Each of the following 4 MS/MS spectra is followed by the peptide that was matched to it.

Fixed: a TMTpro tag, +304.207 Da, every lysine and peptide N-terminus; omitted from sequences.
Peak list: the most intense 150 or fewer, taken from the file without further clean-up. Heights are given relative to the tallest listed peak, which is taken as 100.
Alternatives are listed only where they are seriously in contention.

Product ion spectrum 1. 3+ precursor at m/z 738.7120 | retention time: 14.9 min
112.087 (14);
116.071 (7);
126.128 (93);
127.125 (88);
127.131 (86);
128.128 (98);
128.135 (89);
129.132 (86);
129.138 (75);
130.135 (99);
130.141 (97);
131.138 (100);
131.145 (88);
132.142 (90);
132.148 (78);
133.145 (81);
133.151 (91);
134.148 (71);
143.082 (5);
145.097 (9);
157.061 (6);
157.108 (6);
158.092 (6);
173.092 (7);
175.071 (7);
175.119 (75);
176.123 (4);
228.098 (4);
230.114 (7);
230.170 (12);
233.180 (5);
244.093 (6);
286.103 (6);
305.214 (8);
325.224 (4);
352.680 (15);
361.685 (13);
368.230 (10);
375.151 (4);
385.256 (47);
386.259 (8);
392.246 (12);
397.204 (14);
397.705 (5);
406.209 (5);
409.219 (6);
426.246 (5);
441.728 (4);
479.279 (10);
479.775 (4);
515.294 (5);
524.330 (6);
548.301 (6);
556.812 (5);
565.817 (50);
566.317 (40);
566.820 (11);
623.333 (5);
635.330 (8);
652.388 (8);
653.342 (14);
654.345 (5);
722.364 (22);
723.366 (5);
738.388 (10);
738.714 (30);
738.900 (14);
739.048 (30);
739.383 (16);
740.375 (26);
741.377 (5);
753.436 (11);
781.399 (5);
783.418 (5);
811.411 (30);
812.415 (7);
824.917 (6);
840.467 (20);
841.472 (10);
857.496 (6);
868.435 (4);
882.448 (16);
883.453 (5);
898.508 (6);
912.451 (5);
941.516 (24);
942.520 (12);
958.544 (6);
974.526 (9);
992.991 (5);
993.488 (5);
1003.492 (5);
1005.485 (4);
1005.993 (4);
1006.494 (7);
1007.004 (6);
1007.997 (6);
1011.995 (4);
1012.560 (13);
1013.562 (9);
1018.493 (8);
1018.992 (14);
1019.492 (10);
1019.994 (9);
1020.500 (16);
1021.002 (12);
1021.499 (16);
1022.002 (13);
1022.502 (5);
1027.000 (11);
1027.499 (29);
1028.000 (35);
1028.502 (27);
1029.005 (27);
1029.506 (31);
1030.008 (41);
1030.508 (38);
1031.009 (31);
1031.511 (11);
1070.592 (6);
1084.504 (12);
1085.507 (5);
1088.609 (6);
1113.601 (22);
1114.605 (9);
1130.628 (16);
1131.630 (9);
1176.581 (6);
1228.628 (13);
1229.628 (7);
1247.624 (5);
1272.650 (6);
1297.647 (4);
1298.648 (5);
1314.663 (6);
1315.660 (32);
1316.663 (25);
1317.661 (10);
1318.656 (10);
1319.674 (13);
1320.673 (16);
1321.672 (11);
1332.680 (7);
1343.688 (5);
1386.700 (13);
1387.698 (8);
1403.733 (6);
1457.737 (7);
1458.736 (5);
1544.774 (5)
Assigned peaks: y1 +R = 175.119, y3 +PL = 385.256, y7 = 857.496, y8 +T = 958.544, y9++ +A = 515.294, y10 +T = 1130.628, y10++ = 565.817, y11++ +D = 623.333, y12 +S = 1332.680, y13 +A = 1403.733, y15++ +SA = 781.399, y16++ +S = 824.917, y17++ +S = 868.435, b1 +S = 392.246, b2 +S = 479.279, b4 +SS = 653.342, b5 +S = 740.375, b6 +A = 811.411, b7 +A = 882.448, b9 +SD = 1084.504, y1-H2O = 157.108, y1-NH3 = 158.092, y3-NH3 = 368.230, y4-NH3 = 524.330, y5-NH3 = 652.388, y6-NH3 = 753.436, y7-NH3 = 840.467, y8-NH3 = 941.516, y9-NH3 = 1012.560, y10-NH3 = 1113.601, y10-H2O++ = 556.812, y11-NH3 = 1228.628, y12-NH3 = 1315.660, y13-NH3 = 1386.700, y14-NH3 = 1457.737, y15-NH3 = 1544.774, b3-H2O = 548.301, b4-H2O = 635.330, b5-H2O = 722.364, b18-NH3++ = 1011.995, a6 = 783.418, precursor+++ = 738.714, int. AA = 143.082, int. TA-CO = 145.097, int. SS-H2O = 157.061, int. TA = 173.092, int. SS = 175.071, int. TQ = 230.114, int. ASDT = 375.151, imm(R-NH3) = 112.087, intact tag = 305.214, tag reporter = 126.128, tag reporter = 127.125, tag reporter = 127.131, tag reporter = 128.128, tag reporter = 128.135, tag reporter = 129.132, tag reporter = 129.138, tag reporter = 130.135, tag reporter = 130.141, tag reporter = 131.138, tag reporter = 131.145, tag reporter = 132.142, tag reporter = 132.148, tag reporter = 133.145, tag reporter = 133.151, tag reporter = 134.148, y1 isotope = 176.123, y3 isotope = 386.259, y10++ isotope = 566.317, y10++ 2nd isotope = 566.820, b4 isotope = 654.345, b5-H2O isotope = 723.366, precursor+++ isotope = 739.048, precursor+++ 2nd isotope = 739.383, b5 isotope = 741.377, b6 isotope = 812.415, y7-NH3 isotope = 841.472, b7 isotope = 883.453, y8-NH3 isotope = 942.520, y9-NH3 isotope = 1013.562, b9 isotope = 1085.507, y10-NH3 isotope = 1114.605, y10 isotope = 1131.630, y11-NH3 isotope = 1229.628, y12-NH3 isotope = 1316.663, y12-NH3 2nd isotope = 1317.661, y12-NH3 3rd isotope = 1318.656, y13-NH3 isotope = 1387.698, y14-NH3 isotope = 1458.736
Top candidate: SSSSSAASDTATSTQRPLR
P(correct): 0.99
Monoisotopic mass: 2213.1209 Da
Explained intensity: 78%
Backbone bonds with an ion: 14 of 18

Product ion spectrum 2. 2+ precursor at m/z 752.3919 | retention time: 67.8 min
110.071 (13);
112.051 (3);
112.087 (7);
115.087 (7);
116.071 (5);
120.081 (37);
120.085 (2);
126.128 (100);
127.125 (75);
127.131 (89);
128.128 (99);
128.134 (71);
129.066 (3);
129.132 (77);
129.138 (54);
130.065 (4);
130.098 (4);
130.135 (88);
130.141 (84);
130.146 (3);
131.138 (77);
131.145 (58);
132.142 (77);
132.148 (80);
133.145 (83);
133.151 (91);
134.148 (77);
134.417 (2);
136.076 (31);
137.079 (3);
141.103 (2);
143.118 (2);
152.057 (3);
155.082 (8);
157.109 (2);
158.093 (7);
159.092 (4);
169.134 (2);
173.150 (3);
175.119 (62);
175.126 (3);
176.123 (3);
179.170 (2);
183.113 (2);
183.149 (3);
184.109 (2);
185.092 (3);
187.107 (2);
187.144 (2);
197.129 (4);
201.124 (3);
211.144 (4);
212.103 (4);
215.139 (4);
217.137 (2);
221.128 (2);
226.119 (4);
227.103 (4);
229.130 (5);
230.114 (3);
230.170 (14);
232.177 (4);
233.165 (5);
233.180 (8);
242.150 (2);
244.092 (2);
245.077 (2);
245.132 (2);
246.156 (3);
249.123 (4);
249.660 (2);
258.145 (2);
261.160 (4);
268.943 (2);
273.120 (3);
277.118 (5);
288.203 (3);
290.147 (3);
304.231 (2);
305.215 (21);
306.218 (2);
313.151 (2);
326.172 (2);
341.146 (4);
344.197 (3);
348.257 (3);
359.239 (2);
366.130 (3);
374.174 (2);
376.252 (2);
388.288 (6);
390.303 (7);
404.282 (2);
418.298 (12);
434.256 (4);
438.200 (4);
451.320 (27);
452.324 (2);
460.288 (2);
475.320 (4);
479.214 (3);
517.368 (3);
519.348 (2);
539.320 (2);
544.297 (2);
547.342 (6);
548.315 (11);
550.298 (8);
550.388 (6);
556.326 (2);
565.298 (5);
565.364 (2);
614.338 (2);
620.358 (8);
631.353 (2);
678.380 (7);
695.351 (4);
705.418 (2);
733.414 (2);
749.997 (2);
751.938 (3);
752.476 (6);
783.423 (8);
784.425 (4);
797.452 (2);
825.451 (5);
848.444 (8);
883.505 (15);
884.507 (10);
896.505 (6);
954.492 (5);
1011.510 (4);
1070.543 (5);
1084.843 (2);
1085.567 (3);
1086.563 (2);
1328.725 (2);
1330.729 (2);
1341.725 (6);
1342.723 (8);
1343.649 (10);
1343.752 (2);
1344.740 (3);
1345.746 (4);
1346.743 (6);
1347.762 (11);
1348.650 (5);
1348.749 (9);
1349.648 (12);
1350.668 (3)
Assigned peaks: y1 +R = 175.119, y2 +D = 290.147, y4 +FI = 550.298, y8 = 1070.543, b1 +E = 434.256, b2 +M = 565.298, b3 +L = 678.380, b4 +F = 825.451, b5 +E = 954.492, y1-H2O = 157.109, y1-NH3 = 158.093, y2-NH3 = 273.120, a4 = 797.452, imm(R-NH3) = 112.087, imm(F) = 120.081, intact tag = 305.215, tag reporter = 126.128, tag reporter = 127.125, tag reporter = 127.131, tag reporter = 128.128, tag reporter = 128.134, tag reporter = 129.132, tag reporter = 129.138, tag reporter = 130.135, tag reporter = 130.141, tag reporter = 130.146, tag reporter = 131.138, tag reporter = 131.145, tag reporter = 132.142, tag reporter = 132.148, tag reporter = 133.145, tag reporter = 133.151, tag reporter = 134.148, y1 isotope = 176.123, intact tag isotope = 306.218
Top candidate: EMLFEFIDR
P(correct): 0.99
Monoisotopic mass: 1502.7764 Da
Explained intensity: 73%
Backbone bonds with an ion: 7 of 8

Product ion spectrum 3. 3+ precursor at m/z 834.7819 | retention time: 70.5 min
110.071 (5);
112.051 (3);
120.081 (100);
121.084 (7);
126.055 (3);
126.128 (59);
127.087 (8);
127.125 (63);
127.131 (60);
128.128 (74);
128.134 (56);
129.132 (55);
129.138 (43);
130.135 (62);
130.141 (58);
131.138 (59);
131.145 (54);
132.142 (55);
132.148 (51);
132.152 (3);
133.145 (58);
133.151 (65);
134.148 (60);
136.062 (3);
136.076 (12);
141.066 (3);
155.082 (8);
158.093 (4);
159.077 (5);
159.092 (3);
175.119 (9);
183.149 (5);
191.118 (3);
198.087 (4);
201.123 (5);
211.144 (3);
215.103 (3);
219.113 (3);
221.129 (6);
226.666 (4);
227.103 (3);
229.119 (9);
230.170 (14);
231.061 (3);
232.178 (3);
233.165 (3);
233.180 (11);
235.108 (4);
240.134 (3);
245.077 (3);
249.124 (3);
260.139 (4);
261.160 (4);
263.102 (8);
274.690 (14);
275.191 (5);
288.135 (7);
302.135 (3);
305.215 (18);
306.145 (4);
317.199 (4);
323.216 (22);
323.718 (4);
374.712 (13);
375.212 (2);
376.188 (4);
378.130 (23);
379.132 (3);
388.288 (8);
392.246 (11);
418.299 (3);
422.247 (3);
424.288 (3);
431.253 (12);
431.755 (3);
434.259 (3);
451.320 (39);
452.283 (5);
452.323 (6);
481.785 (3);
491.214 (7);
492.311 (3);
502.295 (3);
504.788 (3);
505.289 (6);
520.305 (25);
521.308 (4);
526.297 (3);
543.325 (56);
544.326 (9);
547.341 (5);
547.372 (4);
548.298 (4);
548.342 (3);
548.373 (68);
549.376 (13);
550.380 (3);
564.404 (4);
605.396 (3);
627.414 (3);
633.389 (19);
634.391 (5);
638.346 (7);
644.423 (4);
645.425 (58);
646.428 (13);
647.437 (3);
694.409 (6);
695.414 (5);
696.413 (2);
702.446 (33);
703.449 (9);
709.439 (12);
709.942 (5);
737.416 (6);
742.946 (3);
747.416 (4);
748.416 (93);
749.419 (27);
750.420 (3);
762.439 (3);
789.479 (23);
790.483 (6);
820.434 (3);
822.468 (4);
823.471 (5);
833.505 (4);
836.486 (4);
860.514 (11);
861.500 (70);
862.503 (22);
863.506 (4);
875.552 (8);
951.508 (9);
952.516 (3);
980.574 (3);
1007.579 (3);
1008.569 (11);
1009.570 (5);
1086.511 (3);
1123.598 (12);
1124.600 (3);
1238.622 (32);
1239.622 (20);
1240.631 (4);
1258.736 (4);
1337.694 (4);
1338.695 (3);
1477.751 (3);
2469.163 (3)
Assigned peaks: y1 +K = 451.320, y2 +P = 548.373, y2++ = 274.690, y3 +P = 645.425, y3++ = 323.216, y4 +G = 702.446, y5 +S = 789.479, y6 +A = 860.514, y7 +F = 1007.579, b1 +S = 392.246, b2 +Q = 520.305, b3 +L = 633.389, b4 +D = 748.416, b5 +L = 861.500, b6 +F = 1008.569, b7 +D = 1123.598, b8 +D = 1238.622, b9 +V = 1337.694, y3-H2O = 627.414, y6-NH3++ = 422.247, b2-H2O = 502.295, b11-H2O = 1477.751, a2 = 492.311, a3 = 605.396, a5 = 833.505, a6 = 980.574, int. GP-CO = 127.087, int. GT-H2O = 141.066, int. GP = 155.082, int. GT = 159.077, int. FA-CO = 191.118, int. LD-CO = 201.123, int. DV = 215.103, int. FA = 219.113, int. TF-CO = 221.129, int. LD = 229.119, int. DD = 231.061, int. LF-CO = 233.165, int. FD-CO = 235.108, int. TF = 249.124, int. LF = 261.160, int. FD = 263.102, int. GTF-H2O = 288.135, int. GTF = 306.145, int. DLF = 376.188, int. FDD = 378.130, int. DLFD = 491.214, imm(F) = 120.081, intact tag = 305.215, tag reporter = 126.128, tag reporter = 127.125, tag reporter = 127.131, tag reporter = 128.128, tag reporter = 128.134, tag reporter = 129.132, tag reporter = 129.138, tag reporter = 130.135, tag reporter = 130.141, tag reporter = 131.138, tag reporter = 131.145, tag reporter = 132.142, tag reporter = 132.148, tag reporter = 132.152, tag reporter = 133.145, tag reporter = 133.151, tag reporter = 134.148, imm(F) isotope = 121.084, y2++ isotope = 275.191, y3++ isotope = 323.718, int. FDD isotope = 379.132, y1 isotope = 452.323, b2 isotope = 521.308, y2 isotope = 549.376, y2 2nd isotope = 550.380, b3 isotope = 634.391, y3 isotope = 646.428, y3 2nd isotope = 647.437, y4 isotope = 703.449, b4 isotope = 749.419, b4 2nd isotope = 750.420, y5 isotope = 790.483, b5 isotope = 862.503, b5 2nd isotope = 863.506, b6 isotope = 1009.570, b7 isotope = 1124.600, b8 isotope = 1239.622, b8 2nd isotope = 1240.631, b9 isotope = 1338.695
Top candidate: SQLDLFDDVGTFASGPPK
P(correct): 0.99
Monoisotopic mass: 2501.3299 Da
Explained intensity: 84%
Backbone bonds with an ion: 16 of 17

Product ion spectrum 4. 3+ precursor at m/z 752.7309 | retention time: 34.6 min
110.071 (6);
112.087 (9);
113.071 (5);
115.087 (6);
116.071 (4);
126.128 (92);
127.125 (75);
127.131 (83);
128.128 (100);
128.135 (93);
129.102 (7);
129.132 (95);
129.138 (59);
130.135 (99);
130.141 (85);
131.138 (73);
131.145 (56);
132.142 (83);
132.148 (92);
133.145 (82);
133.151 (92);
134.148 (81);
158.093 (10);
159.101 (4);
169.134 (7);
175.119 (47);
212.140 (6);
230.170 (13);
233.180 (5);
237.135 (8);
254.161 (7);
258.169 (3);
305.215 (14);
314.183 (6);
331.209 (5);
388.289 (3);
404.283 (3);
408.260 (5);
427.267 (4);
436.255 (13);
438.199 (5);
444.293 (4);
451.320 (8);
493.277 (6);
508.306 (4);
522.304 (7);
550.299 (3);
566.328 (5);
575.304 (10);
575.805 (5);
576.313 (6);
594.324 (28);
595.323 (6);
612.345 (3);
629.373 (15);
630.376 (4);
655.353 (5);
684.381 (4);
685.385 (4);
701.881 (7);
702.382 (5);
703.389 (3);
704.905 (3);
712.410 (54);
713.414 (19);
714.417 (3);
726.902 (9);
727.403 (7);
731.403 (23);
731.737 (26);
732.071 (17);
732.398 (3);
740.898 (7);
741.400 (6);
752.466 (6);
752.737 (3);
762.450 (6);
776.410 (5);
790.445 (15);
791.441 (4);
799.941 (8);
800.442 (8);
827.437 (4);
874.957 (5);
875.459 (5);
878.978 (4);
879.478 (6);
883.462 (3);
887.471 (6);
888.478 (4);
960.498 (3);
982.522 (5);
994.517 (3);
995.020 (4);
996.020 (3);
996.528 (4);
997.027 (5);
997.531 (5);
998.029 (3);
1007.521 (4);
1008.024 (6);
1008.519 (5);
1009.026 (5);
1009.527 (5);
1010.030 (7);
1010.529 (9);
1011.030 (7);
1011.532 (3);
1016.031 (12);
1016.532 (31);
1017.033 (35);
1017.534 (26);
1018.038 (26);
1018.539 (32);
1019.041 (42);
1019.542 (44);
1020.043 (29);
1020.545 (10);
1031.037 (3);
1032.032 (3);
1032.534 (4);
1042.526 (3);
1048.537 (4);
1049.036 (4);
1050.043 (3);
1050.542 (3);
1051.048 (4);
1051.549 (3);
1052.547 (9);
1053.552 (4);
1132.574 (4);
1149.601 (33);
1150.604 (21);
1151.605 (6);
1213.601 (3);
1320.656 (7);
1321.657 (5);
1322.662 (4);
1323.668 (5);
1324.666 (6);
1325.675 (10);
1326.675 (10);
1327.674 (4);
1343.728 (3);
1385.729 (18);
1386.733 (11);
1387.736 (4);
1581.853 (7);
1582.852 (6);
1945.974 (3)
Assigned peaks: y1 +R = 175.119, y3 +GV = 331.209, y4 +I = 444.293, y6 +GQ = 629.373, y7 +M(ox) = 776.410, y11 = 1213.601, b1 +M = 436.255, b2 +G = 493.277, b3 +T = 594.324, b5 +PV = 790.445, b7++ +PR = 522.304, b11++ = 740.898, y1-NH3 = 158.093, y3-NH3 = 314.183, y4-NH3 = 427.267, y6-NH3 = 612.345, y7-CH4SO = 712.410, y8-CH4SO = 827.437, y10-CH4SO = 1052.547, y11-CH4SO = 1149.601, a1 = 408.260, a3 = 566.328, a5 = 762.450, precursor-CH4SO+++ = 731.403, precursor+++ = 752.737, int. PPQD = 438.199, imm(R-NH3) = 112.087, intact tag = 305.215, tag reporter = 126.128, tag reporter = 127.125, tag reporter = 127.131, tag reporter = 128.128, tag reporter = 128.135, tag reporter = 129.132, tag reporter = 129.138, tag reporter = 130.135, tag reporter = 130.141, tag reporter = 131.138, tag reporter = 131.145, tag reporter = 132.142, tag reporter = 132.148, tag reporter = 133.145, tag reporter = 133.151, tag reporter = 134.148, b3 isotope = 595.323, y6 isotope = 630.376, y7-CH4SO isotope = 713.414, y7-CH4SO 2nd isotope = 714.417, precursor-CH4SO+++ isotope = 731.737, precursor-CH4SO+++ 2nd isotope = 732.071, b11++ isotope = 741.400, y10-CH4SO isotope = 1053.552, y11-CH4SO isotope = 1150.604, y11-CH4SO 2nd isotope = 1151.605
Top candidate: MGTPVPRPPQDM(ox)GQIGVR
P(correct): 0.99
Monoisotopic mass: 2255.1839 Da
Explained intensity: 71%
Backbone bonds with an ion: 10 of 17

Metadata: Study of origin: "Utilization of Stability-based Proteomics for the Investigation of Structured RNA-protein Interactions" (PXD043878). The origin of the sample is Homo sapiens. Experimental condition: strain: LNCaP; material: nuclear lysate. The protease here was trypsin. The spectra come from Orbitrap Exploris 480, and fragmentation was by HCD.